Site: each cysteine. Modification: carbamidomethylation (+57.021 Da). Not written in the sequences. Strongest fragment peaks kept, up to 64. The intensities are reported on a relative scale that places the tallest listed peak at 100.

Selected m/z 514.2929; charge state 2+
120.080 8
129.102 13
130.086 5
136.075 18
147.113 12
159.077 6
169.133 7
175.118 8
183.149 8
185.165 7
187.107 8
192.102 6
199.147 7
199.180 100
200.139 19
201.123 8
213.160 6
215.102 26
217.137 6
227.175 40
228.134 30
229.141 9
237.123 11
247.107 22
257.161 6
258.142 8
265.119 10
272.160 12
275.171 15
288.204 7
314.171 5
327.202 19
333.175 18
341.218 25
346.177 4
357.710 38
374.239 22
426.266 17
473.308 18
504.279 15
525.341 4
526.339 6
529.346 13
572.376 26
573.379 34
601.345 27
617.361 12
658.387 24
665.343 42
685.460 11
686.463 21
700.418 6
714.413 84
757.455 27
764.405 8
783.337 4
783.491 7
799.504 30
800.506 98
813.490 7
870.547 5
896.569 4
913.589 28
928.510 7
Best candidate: VDVPLSELR
How sure: 99%
PTMs: none
Precursor mass error: +0.3 ppm
Share of listed intensity explained: 19%
Cleavages seen: 7 of 8
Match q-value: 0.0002
Neutral mass: 1026.571 Da
Residues the ladder does not order: S6-E7
Peak annotations: y(6)+ at 714.413, y(6)++ at 357.710, b(2)+ at 215.102, y(4)+ at 504.279, y(5)+ at 617.361, y(1)+ at 175.118, a(2)+ at 187.107, y(8)+ at 928.510, y(7)+ at 813.490, y(2)+ at 288.204, b(3)+ at 314.171
Another precursor seems to contribute: ILNIVVVQK/2 at m/z 513.34, with y(1)+ at 147.113, b(2)+ at 227.175, y(2)+ at 275.171, b(3)+ at 341.218, y(3)+ at 374.239, y(4)+ at 473.308, y(5)+ at 572.376, y(6)+ at 685.460, y(7)+ at 799.504

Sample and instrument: Digestion: trypsin. For these measurements the instrument was Orbitrap Exploris 480 and fragmentation was done by HCD.